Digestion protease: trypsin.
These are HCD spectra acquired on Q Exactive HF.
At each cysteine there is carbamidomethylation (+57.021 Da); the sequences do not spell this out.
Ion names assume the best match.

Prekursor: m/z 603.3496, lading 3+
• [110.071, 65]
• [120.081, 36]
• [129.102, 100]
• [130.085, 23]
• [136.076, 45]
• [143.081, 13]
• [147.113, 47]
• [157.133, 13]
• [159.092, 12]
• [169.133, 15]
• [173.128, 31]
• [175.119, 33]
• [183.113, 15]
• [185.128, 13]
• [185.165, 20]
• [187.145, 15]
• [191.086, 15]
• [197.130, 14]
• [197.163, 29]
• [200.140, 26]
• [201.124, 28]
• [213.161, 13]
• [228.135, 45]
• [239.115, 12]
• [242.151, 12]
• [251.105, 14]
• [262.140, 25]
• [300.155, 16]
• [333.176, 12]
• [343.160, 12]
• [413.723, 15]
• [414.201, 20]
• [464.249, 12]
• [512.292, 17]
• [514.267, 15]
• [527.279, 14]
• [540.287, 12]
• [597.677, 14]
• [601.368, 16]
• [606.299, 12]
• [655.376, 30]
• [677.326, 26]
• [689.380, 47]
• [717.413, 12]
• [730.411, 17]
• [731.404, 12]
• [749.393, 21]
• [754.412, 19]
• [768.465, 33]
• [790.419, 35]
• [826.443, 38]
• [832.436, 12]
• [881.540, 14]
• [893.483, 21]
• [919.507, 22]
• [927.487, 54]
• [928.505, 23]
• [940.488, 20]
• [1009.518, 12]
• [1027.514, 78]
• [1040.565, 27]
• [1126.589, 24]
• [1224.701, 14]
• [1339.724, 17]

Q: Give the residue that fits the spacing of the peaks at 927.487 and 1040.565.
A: Difference 113.078, in line with leucine or isoleucine (L/I) (residue mass 113.084).

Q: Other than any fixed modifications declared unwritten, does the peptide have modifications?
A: No, none.

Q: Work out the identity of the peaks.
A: {"110.071": "Imm-H", "129.102": "y1-H2O", "130.085": "y1-NH3", "147.113": "y1", "262.140": "y2", "300.155": "internal-LDA", "343.160": "internal-NLD", "413.723": "y7++", "414.201": "internal-NLDA", "464.249": "y8++", "597.677": "parent-NH3+++", "655.376": "b6", "689.380": "y6", "717.413": "b13++", "768.465": "b7", "826.443": "y7", "881.540": "b8", "927.487": "y8", "1040.565": "y9", "1224.701": "y11", "1339.724": "y12"}

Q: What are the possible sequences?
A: KINLDALITHSLNLDK, probability 0.99
Further peaks fit a co-eluting peptide: ISMADYVSGELEHVTR (3+, m/z 602.96): y1 175.119, b2 201.124, y4 512.292, y8 940.488, y9 1027.514, y10 1126.589